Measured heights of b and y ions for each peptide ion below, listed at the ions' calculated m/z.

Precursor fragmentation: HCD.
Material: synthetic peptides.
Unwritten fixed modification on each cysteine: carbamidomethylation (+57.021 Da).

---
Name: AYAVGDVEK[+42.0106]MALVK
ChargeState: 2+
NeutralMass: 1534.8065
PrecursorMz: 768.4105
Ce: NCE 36
productMz: [147.113, 235.108, 246.181, 306.145, 359.265, 405.213, 430.302, 561.343, 731.448, 860.491, 959.559, 1074.586, 1131.608, 1230.676, 1301.713]
i: [9, 100, 8, 54, 7, 2, 14, 12, 10, 12, 7, 4, 23, 5, 3]
annotation: ["y1", "b2", "y2", "b3", "y3", "b4", "y4", "y5", "y6", "y7", "y8", "y9", "y10", "y11", "y12"]

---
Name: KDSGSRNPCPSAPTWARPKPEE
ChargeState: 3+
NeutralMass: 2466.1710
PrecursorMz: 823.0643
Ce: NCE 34
productMz: [148.060, 244.129, 277.103, 331.161, 373.183, 374.156, 421.709, 475.215, 501.725, 506.764, 550.251, 557.288, 593.767, 599.304, 605.814, 629.286, 631.316, 641.333, 677.812, 728.336, 733.375, 745.359, 755.405, 813.391, 826.442, 842.411, 934.945, 983.471, 1002.442, 1012.521, 1047.519, 1069.016, 1112.532, 1113.569, 1160.566, 1170.045, 1186.527, 1210.621, 1257.564, 1281.659, 1368.691, 1465.743]
i: [12, 27, 7, 6, 9, 74, 16, 2, 71, 9, 13, 9, 35, 17, 72, 39, 9, 13, 4, 15, 13, 22, 12, 4, 30, 2, 6, 6, 9, 30, 21, 6, 43, 50, 2, 40, 5, 100, 15, 15, 7, 7]
annotation: ["y1", "b2", "y2", "b3", "b7++", "y3", "b8++", "b5", "b9++", "y8++", "b10++", "y9++", "b11++", "y5", "y10++", "b12++", "b6", "y11++", "b13++", "b14++", "y13++", "b7", "y6", "y14++", "y7", "b8", "b17++", "b18++", "b9", "y8", "b19++", "y19++", "y20++", "y9", "b21++", "y21++", "b11", "y10", "b12", "y11", "y12", "y13"]

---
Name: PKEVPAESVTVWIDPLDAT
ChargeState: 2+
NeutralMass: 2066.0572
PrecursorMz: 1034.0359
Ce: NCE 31
productMz: [120.066, 191.103, 226.155, 306.130, 355.198, 454.266, 516.266, 519.777, 551.319, 569.311, 622.356, 631.293, 662.351, 718.893, 744.377, 751.398, 776.406, 838.430, 930.457, 937.499, 938.988, 1038.547, 1137.615, 1323.694, 1436.778, 1551.805]
i: [2, 2, 9, 3, 10, 36, 100, 3, 2, 5, 6, 30, 9, 3, 3, 13, 16, 9, 15, 21, 5, 16, 57, 20, 22, 27]
annotation: ["y1", "y2", "b2", "y3", "b3", "b4", "y5", "b10++", "b5", "b11++", "b6", "y6", "b12++", "b13++", "y7", "b7", "b14++", "b8", "y8", "b9", "b17++", "b10", "b11", "b12", "b13", "b14"]

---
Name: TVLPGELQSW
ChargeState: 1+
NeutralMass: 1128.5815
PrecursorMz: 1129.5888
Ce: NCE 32
productMz: [201.123, 205.097, 292.129, 314.207, 420.188, 533.272, 597.324, 710.408, 816.389, 838.467, 925.499, 929.473]
i: [11, 6, 5, 4, 7, 3, 10, 5, 100, 2, 2, 20]
annotation: ["b2", "y1", "y2", "b3", "y3", "y4", "b6", "b7", "y7", "b8", "b9", "y8"]

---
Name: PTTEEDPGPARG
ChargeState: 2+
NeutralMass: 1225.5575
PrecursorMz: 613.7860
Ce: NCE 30
productMz: [199.108, 300.155, 429.198, 457.252, 554.305, 558.241, 669.331, 673.268, 798.374, 927.417, 1028.464, 1129.512]
i: [16, 3, 4, 3, 100, 6, 10, 25, 11, 12, 34, 15]
annotation: ["b2", "b3", "b4", "y5", "y6", "b5", "y7", "b6", "y8", "y9", "y10", "y11"]

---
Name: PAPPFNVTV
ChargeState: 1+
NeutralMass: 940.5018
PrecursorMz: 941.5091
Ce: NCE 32
productMz: [169.097, 266.150, 363.203, 510.271, 624.314, 676.366, 723.382, 773.419, 824.430, 844.456]
i: [4, 2, 1, 3, 3, 4, 7, 100, 2, 1]
annotation: ["b2", "b3", "b4", "b5", "b6", "y6", "b7", "y7", "b8", "y8"]